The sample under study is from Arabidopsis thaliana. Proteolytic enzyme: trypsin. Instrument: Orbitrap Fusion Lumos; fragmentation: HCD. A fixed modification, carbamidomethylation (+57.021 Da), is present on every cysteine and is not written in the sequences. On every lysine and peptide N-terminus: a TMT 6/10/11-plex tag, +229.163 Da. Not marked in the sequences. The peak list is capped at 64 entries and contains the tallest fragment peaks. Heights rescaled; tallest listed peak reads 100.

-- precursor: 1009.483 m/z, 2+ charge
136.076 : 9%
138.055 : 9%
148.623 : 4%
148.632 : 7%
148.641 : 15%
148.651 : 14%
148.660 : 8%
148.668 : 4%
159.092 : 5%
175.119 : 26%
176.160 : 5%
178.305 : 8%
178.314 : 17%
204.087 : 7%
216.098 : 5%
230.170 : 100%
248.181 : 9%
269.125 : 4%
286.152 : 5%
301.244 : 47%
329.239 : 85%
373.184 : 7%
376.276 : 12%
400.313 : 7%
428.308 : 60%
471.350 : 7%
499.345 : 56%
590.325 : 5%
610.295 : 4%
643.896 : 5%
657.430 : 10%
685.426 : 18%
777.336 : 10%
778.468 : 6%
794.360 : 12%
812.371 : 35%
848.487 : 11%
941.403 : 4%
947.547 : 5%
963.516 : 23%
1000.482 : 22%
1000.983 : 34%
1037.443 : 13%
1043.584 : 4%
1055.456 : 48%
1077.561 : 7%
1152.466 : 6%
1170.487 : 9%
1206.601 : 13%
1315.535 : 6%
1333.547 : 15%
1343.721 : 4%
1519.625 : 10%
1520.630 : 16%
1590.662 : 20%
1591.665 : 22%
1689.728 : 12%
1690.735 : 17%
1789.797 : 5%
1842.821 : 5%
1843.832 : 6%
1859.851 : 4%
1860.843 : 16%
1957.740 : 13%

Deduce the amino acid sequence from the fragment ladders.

The neutral mass calculated from the precursor m/z 1009.483 and charge 2+ is 2016.951 Da.

Take water plus a proton (19.018) as the start and read the y series from the C-terminus:
y1 175.119: +156.101 = R
y 610.295: +435.176 = an unread stretch
y 812.371: +202.076 = perhaps A + M, or D + S, or T + T (order unknown)
y 1055.456: +243.085 = perhaps D + Q, or E + N, or G + W (order unknown)
y 1170.487: +115.031 = D
y 1333.547: +163.060 = Y
y 1519.625: +186.078 = W
y 1590.662: +71.037 = A
y 1689.728: +99.066 = V
The whole peptide (MH+) lies 328.23 above the last y ion, matching V with the terminal +229.16

From a start of one proton (1.007), the b ions read from the N-terminal end:
b1 329.239: +328.232 = V with the terminal +229.16
b2 428.308: +99.069 = V
b3 499.345: +71.037 = A
b4 685.426: +186.081 = W
b5 848.487: +163.061 = Y
b6 963.516: +115.029 = D
b7 1077.561: +114.045 = N
b8 1206.601: +129.040 = E

These singly charged ions give only part of the sequence: VVAWYDNE[202.076][435.176]R.

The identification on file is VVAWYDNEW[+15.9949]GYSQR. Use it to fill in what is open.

202.076: W[+15.9949], 202.074 by calculation
435.176: GYSQ, 435.175 by calculation
The peptide's calculated mass is 2016.953 Da.

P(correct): 90%
Ions assigned: 175.119 -> y1, 610.295 -> y5, 812.371 -> y6, 1055.456 -> y8, 1170.487 -> y9, 1333.547 -> y10, 1519.625 -> y11, 1590.662 -> y12, 1689.728 -> y13, 329.239 -> b1, 428.308 -> b2, 499.345 -> b3, 685.426 -> b4, 848.487 -> b5, 963.516 -> b6, 1077.561 -> b7, 1206.601 -> b8, 286.152 -> y2-NH3, 373.184 -> y3-NH3, 794.360 -> y6-H2O, 1037.443 -> y8-H2O, 1152.466 -> y9-H2O, 1315.535 -> y10-H2O, 301.244 -> a1, 400.313 -> a2, 471.350 -> a3, 657.430 -> a4, 1000.482 -> precursor-H2O++, 216.098 -> int. SQ, 136.076 -> immonium Y, 159.092 -> immonium W, 230.170 -> tag ion, 1000.983 -> precursor-H2O++ isotope, 1520.630 -> y11 isotope, 1591.665 -> y12 isotope, 1690.735 -> y13 isotope